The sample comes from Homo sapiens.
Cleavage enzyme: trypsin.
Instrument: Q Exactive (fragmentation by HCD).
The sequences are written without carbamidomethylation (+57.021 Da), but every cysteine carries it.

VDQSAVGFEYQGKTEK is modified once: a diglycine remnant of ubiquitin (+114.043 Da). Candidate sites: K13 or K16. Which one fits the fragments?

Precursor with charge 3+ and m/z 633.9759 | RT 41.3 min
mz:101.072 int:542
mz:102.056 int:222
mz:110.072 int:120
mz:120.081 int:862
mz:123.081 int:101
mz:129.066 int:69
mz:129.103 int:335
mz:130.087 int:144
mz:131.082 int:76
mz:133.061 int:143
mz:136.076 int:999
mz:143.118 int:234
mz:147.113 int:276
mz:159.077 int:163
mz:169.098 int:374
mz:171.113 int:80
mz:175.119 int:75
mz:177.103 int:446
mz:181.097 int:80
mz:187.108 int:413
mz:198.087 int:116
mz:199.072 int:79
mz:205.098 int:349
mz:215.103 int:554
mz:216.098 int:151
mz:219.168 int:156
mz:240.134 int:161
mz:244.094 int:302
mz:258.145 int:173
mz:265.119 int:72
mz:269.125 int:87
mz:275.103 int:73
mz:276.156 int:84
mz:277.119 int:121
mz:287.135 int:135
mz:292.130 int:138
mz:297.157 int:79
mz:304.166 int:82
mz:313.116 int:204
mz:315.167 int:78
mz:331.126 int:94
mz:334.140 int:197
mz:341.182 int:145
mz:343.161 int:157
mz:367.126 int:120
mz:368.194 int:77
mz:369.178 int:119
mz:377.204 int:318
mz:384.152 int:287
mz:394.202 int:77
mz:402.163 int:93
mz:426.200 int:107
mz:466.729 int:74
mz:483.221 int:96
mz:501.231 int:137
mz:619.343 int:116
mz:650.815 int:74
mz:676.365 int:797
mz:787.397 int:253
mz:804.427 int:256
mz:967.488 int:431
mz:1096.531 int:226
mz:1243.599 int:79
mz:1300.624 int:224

The location is K13: VDQSAVGFEYQGK(gg)TEK. The observation of y1 at 147.113, y2 at 276.156 and y3 at 377.204 is consistent with K13 and inconsistent with K16.

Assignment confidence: 99%
Annotation: [(136.076, "Imm-Y"), (120.081, "Imm-F"), (676.365, "y5"), (215.103, "b2"), (101.072, "Imm-Q"), (177.103, "GF-CO internal"), (967.488, "y7"), (187.108, "a2"), (205.098, "GF internal"), (129.103, "y1-H2O"), (377.204, "y3"), (244.094, "DQ internal"), (147.113, "y1"), (804.427, "y6"), (787.397, "y6-NH3"), (143.118, "AV-CO internal"), (1096.531, "y8"), (1300.624, "y10"), (102.056, "Imm-E"), (313.116, "DQS-H2O internal"), (334.140, "GFE internal"), (258.145, "y2-H2O"), (159.077, "SA internal"), (343.161, "b3"), (216.098, "QS internal"), (130.087, "y1-NH3"), (292.130, "YQ internal"), (501.231, "b5"), (287.135, "QSA internal"), (277.119, "FE internal"), (198.087, "QS-H2O internal"), (619.343, "y4"), (483.221, "b5-H2O"), (331.126, "DQS internal"), (402.163, "DQSA internal"), (269.125, "QSA-H2O internal"), (276.156, "y2"), (304.166, "VGF internal"), (171.113, "AV internal"), (1243.599, "y9"), (315.167, "a3"), (394.202, "y6-NH3^2"), (131.082, "SA-CO internal"), (650.815, "y10^2")]